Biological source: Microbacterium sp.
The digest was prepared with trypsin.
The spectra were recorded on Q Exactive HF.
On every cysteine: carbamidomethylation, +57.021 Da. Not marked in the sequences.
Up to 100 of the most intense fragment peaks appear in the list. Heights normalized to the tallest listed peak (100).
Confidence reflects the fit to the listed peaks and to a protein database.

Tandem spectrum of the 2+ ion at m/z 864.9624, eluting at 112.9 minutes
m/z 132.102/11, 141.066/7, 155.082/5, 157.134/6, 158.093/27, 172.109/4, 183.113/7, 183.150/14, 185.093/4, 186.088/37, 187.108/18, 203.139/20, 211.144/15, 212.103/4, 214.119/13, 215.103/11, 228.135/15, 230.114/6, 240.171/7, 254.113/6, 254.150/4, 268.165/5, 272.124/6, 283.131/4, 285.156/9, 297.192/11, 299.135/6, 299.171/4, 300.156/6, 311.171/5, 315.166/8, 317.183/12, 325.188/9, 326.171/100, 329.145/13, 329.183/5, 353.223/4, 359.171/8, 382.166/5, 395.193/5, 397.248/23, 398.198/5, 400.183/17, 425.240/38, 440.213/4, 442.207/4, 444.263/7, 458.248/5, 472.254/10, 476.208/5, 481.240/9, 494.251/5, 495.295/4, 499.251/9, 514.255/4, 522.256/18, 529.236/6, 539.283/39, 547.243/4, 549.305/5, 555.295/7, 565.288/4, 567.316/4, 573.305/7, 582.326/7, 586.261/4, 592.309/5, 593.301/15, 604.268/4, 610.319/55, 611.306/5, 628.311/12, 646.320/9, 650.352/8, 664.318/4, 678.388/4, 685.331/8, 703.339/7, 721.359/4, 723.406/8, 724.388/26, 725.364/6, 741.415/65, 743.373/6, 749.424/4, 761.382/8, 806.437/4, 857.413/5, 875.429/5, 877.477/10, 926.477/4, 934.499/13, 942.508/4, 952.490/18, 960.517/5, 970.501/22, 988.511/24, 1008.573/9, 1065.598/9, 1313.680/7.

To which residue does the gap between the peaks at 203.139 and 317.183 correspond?
The spacing comes out at 114.044. That corresponds to asparagine (N), residue mass 114.043.

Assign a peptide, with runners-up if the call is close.
1) GAVSTTFGPGIPLDVNAI: 0.99

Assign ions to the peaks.
y1 = 132.102 | y2 = 203.139 | internal-GPG = 212.103 | b3 = 228.135 | internal-PGI = 268.165 | internal-VNA = 285.156 | y3-18 = 299.171 | y3-17 = 300.156 | b4 = 315.166 | y3 = 317.183 | internal-GPGI = 325.188 | internal-PLD = 326.171 | internal-DVN = 329.145 | internal-FGPG = 359.171 | internal-DVNA = 400.183 | internal-PLDV = 425.240 | b6-18 = 499.251 | y5-17 = 514.255 | internal-PLDVN = 539.283 | internal-PLDVNA = 610.319 | b7-18 = 646.320 | b8-18 = 703.339 | b8 = 721.359 | y7-18 = 723.406 | y7-17 = 724.388 | y7 = 741.415 | b10-18 = 857.413 | b10 = 875.429 | a11 = 960.517 | b11-18 = 970.501 | b11 = 988.511 | y10 = 1008.573 | y11 = 1065.598 | b14 = 1313.680

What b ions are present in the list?
b3, b4, b8, b10, b11 and b14.

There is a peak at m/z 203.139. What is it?
m/z 203.139 is due to y2, that is, the last 2 residues (AI), charge 1+.

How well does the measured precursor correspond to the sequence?
Theory gives m/z 864.9620; the error is then +0.5 ppm.